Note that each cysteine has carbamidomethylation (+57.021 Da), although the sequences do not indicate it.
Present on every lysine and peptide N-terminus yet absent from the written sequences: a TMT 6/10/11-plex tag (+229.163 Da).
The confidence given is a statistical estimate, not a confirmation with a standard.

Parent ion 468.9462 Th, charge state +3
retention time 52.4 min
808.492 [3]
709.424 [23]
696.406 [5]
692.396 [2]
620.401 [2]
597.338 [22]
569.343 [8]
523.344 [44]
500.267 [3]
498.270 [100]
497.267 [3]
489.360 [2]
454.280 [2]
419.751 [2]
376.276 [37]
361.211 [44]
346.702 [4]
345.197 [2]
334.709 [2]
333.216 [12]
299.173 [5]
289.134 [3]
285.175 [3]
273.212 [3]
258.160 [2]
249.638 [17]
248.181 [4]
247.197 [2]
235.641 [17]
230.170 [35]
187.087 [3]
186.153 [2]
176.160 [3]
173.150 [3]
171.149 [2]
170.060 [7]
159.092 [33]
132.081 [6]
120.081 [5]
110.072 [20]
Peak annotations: 110.072 [Imm-H]; 120.081 [Imm-F]; 159.092 [Imm-W]; 230.170 [intact tag]; 249.638 [b2++]; 299.173 [b3++]; 333.216 [a1]; 346.702 [y3-NH3++]; 361.211 [b1]; 376.276 [y1]; 454.280 [y5++]; 498.270 [b2]; 523.344 [y2]; 569.343 [a3]; 597.338 [b3]; 692.396 [y3-NH3]; 696.406 [b4]; 709.424 [y3]; 808.492 [y4]
Peptide call: MHVVWFK
Certainty: 99%
Mods: only the fixed ones
Elemental formula: C63[13C]8H107N13[15N]2O12S
Precursor error: +1.0 ppm
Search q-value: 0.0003
Protein: Titin (Ttn, A2ASS6)
Protein positions: 13391-13397
Precursor neutral mass: 1403.817 Da
Residues the ladder does not order: none

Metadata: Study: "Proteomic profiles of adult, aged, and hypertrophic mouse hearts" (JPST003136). Derived from Mus musculus. Recorded for this sample: strain: C57BL/6J; material: heart left ventricle. Protease used: trypsin. Instrument: Q Exactive; fragmentation: HCD.